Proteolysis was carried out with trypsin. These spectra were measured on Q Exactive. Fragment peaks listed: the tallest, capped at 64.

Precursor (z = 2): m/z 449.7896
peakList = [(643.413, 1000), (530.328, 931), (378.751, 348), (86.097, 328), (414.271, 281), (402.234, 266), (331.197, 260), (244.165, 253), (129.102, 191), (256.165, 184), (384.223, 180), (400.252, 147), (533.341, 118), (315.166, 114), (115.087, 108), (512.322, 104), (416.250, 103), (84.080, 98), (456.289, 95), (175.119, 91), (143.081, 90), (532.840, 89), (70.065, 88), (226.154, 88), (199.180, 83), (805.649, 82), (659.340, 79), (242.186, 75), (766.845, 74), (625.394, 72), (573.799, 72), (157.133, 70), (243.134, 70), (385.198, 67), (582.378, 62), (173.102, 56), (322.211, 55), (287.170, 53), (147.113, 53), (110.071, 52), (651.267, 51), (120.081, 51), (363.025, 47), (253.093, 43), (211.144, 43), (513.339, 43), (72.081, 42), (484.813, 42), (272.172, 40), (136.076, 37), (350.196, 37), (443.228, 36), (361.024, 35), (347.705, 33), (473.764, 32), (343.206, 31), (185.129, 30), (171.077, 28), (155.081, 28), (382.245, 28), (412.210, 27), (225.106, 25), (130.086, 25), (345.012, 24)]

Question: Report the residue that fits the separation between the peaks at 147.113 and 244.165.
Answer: The interval measures 97.052 and matches proline (P), residue mass 97.053.

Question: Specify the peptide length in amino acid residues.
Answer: 9 amino acid residues.

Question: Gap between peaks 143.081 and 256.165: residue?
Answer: The residue mass of leucine or isoleucine (L/I) is 113.084, which matches the gap of 113.084.

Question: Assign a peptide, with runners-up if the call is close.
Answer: AAILKASPK (prob. 0.99)

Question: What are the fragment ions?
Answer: 70.065 = Imm-P, 84.080 = Imm-K-NH3, 86.097 = Imm-L/I, 115.087 = a(2), 129.102 = y(1)-H2O, 130.086 = y(1)-NH3, 143.081 = b(2), 147.113 = y(1), 157.133 = int. AI-CO, 185.129 = int. AI, 226.154 = y(2)-H2O, 242.186 = int. LK, 244.165 = y(2), 256.165 = b(3), 287.170 = int. KAS, 322.211 = y(6)^2+, 331.197 = y(3), 378.751 = y(7)^2+, 384.223 = y(4)-H2O, 400.252 = int. LKAS, 402.234 = y(4), 414.271 = y(8)^2+, 512.322 = y(5)-H2O, 530.328 = y(5), 643.413 = y(6)

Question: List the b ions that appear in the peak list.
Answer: b2 and b3.

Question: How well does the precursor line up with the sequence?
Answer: Against the calculated m/z of 449.7897, the error is -0.1 ppm.